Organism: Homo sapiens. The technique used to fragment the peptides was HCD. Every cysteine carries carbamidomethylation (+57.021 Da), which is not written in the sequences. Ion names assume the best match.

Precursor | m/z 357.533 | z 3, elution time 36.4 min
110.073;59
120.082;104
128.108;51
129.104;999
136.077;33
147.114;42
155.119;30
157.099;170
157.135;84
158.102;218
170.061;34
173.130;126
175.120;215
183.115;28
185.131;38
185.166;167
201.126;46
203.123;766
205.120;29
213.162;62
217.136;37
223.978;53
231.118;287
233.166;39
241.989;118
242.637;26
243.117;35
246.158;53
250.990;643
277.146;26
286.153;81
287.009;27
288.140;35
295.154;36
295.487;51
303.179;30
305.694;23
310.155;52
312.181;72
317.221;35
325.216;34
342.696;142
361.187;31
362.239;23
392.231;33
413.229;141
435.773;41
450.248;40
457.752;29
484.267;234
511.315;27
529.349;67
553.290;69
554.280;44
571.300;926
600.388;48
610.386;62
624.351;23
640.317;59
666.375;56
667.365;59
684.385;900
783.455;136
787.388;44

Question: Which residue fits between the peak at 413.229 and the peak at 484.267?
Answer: The observed gap, 71.038, agrees with the residue mass of alanine (A), 71.037.

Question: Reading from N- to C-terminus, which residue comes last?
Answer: R, that is, arginine.

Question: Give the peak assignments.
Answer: 110.07 (H immonium) | 129.10 (a2) | 157.10 (b2) | 173.13 (internal LS-CO) | 175.12 (y1) | 183.12 (internal LS-H2O) | 185.17 (internal VL-CO) | 201.13 (internal LS) | 203.12 (internal VM-CO) | 213.16 (internal VL) | 231.12 (internal VM) | 242.64 (y4++) | 277.15 (y5-H2O++) | 286.15 (y5++) | 288.14 (b3) | 295.15 (y2-NH3) | 310.16 (internal ATH) | 312.18 (y2) | 342.70 (y6++) | 392.23 (y7++) | 413.23 (y3) | 457.75 (y8++) | 484.27 (y4) | 553.29 (y5-H2O) | 571.30 (y5) | 666.38 (y6-H2O) | 684.39 (y6) | 783.46 (y7)

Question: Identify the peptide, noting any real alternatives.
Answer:
1. GVMVLSATHR (prob. 0.99)